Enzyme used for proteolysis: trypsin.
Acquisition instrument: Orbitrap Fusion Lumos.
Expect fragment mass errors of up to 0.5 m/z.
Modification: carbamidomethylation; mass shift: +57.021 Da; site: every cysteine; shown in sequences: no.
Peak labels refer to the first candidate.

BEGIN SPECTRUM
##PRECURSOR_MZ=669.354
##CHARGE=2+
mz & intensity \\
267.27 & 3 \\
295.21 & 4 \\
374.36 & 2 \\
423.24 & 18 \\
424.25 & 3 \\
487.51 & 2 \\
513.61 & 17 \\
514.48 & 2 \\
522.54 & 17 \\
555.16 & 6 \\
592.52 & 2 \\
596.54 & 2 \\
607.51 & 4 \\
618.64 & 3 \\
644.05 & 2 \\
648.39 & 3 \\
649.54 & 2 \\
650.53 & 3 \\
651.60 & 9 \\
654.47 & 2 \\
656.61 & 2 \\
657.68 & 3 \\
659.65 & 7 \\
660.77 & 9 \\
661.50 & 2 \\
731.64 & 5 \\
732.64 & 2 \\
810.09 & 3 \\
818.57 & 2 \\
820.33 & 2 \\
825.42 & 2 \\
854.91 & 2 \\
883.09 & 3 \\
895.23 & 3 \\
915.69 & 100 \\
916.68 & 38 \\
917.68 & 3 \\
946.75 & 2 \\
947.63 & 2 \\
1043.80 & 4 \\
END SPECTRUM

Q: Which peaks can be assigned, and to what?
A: y3 at 374.36; y4 at 487.51; y6 at 731.64; y7 at 818.57; y8 at 915.69; y9 at 1043.80; y9^2 at 522.54; b2 at 295.21; b3 at 423.24; b5 at 607.51; y9-H2O^2 at 513.61; b8-H2O at 946.75; b8-NH3 at 947.63; a2 at 267.27; precursor-H2O^2 at 660.77; b3 isotope at 424.25; y6 isotope at 732.64; y8 isotope at 916.68

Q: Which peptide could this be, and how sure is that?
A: FFQPSPFLQAR
ID confidence: confident, 99%

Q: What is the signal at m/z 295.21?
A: The signal at m/z 295.21 corresponds to b2, namely the first 2 residues (FF), charge 1+.

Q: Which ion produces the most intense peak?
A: Ion: y8. m/z: 915.69. Corresponds to the last 8 residues (PSPFLQAR), charge 1+.